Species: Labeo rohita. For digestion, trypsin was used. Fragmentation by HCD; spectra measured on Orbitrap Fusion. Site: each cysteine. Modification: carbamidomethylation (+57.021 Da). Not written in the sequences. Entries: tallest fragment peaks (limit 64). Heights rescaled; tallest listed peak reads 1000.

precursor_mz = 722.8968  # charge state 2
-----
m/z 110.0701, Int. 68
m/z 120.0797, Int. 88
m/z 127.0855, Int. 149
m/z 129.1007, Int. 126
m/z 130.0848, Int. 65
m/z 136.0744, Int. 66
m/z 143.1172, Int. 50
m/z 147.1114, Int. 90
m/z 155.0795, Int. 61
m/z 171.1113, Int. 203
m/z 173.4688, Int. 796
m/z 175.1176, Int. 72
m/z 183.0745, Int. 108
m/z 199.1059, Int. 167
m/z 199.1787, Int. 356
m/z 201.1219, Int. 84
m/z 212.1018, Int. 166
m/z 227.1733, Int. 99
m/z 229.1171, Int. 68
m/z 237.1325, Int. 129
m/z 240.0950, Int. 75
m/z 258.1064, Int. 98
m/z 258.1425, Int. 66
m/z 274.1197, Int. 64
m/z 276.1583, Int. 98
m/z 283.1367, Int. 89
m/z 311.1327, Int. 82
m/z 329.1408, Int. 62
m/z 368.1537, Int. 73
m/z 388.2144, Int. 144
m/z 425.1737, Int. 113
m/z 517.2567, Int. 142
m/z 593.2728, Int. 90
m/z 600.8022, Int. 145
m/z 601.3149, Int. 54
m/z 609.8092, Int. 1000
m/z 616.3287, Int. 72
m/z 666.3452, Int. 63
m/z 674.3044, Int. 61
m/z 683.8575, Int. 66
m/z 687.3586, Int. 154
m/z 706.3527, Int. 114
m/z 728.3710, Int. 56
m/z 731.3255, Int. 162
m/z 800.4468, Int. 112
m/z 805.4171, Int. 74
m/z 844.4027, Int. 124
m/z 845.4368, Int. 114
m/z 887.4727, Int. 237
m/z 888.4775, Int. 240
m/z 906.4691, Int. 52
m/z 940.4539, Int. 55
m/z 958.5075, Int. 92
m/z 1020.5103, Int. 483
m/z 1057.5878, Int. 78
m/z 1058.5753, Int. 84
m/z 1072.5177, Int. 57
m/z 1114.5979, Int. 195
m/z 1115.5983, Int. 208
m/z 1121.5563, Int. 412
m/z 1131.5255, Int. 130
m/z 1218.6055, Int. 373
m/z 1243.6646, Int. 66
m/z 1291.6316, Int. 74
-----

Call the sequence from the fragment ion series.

Precursor m/z 722.8968, charge 2+, neutral mass 1443.779 Da.

The y series goes from the C-terminus, and its starting value is water plus a proton (19.018):
y1 147.1114: +128.0936 = K
y ion 593.2728: +446.1614 = an unread stretch
y ion 706.3527: +113.0799 = L/I
y ion 805.4171: +99.0644 = V
y ion 906.4691: +101.0520 = T
y ion 1020.5103: +114.0412 = possibly N, or G + G
y ion 1121.5563: +101.0460 = T
y ion 1218.6055: +97.0492 = P
What is left from the last y ion to MH+: 226.18 = possibly L/I + L/I

From these steps alone: [226.18 Da]PT[114.0412 Da]TVL[446.1614 Da]K. Any L could be I.

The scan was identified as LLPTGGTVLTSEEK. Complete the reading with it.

LL accounts for the 226.18 gap (calc. 226.168).
GG accounts for the 114.0412 gap (calc. 114.043).
TSEE accounts for the 446.1614 gap (calc. 446.165).
Calculated mass 1443.782 Da; observed 1443.779 Da.

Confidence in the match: 99%
Assigned peaks: 129.1007 [y1-H2O], 130.0848 [y1-NH3], 147.1114 [y1], 171.1113 [int(PT-CO)], 199.1059 [int(PT)], 199.1787 [a2], 201.1219 [int(TV)], 227.1733 [b2], 258.1425 [y2-H2O], 593.2728 [y5], 600.8022 [y12-H2O++], 609.8092 [y12++], 666.3452 [y13++], 706.3527 [y6], 805.4171 [y7], 906.4691 [y8], 1020.5103 [y10], 1121.5563 [y11], 1218.6055 [y12]
Likely also present: EAGAGGLSIAVEGPSK [z=2] - 258.1064 [b3], 329.1408 [b4], 388.2144 [y4], 517.2567 [y5], 687.3586 [y7], 800.4468 [y8], 887.4727 [y9], 1114.5979 [y12]